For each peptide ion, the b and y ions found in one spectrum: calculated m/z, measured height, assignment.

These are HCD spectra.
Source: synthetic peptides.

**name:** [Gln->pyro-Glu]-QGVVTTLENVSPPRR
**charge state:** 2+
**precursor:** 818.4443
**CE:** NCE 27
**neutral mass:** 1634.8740
mass, Relative intensity, Annotation
175.119, 100, y1+
367.198, 28, b4+
413.238, 100, y7++
468.245, 31, b5+
525.326, 74, y4+
584.825, 26, y10++
612.358, 35, y5+
635.349, 52, y11++
682.377, 17, b7+
684.883, 23, y12++
711.426, 14, y6+
811.420, 43, b8+
825.469, 50, y7+
954.512, 25, y8+
1024.531, 46, b10+
1461.770, 60, b14+

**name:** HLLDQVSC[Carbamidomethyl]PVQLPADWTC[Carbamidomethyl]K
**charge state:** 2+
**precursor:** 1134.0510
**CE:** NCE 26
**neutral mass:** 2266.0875
mass, Relative intensity, Annotation
251.150, 32, b2+
307.143, 12, y2+
364.234, 9, b3+
408.191, 16, y3+
479.261, 25, b4+
594.270, 34, y4+
607.320, 16, b5+
706.388, 38, b6+
709.297, 9, y5+
780.334, 2, y6+
793.420, 15, b7+
877.387, 100, y7+
953.451, 33, b8+
990.471, 26, y8+
1008.979, 1, y17++
1050.504, 1, b9+
1118.530, 12, y9+
1149.572, 16, b10+
1277.631, 17, b11+
1314.651, 28, y11+
1390.715, 38, b12+
1474.682, 7, y12+
1561.714, 13, y13+
1660.782, 3, y14+
1673.832, 4, b15+

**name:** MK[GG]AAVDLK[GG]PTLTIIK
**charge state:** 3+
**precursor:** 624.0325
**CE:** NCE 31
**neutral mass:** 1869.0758
mass, Relative intensity, Annotation
147.113, 7, y1+
260.197, 5, y2+
373.281, 3, y3+
374.186, 9, b2+
393.260, 23, y7++
445.223, 7, b3+
474.329, 5, y4+
514.329, 10, y8++
516.260, 7, b4+
543.292, 6, b8++
570.871, 2, y9++
587.413, 4, y5+
615.328, 15, b5+
688.460, 7, y6+
730.355, 13, b6+
785.513, 100, y7+
843.439, 21, b7+
862.492, 2, b14++
1027.651, 3, y8+
1085.577, 3, b8+

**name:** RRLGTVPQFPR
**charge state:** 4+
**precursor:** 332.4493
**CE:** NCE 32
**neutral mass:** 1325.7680
mass, Relative intensity, Annotation
136.589, 4, y2++
157.108, 4, b2++
175.119, 77, y1+
210.124, 2, y3++
213.650, 2, b3++
242.161, 4, b4++
272.172, 100, y2+
292.685, 67, b5++
342.219, 95, b6++
390.746, 15, b7++
419.240, 42, y3+
454.775, 15, b8++
483.315, 2, b4+
547.299, 9, y4+
584.363, 9, b5+
683.431, 7, b6+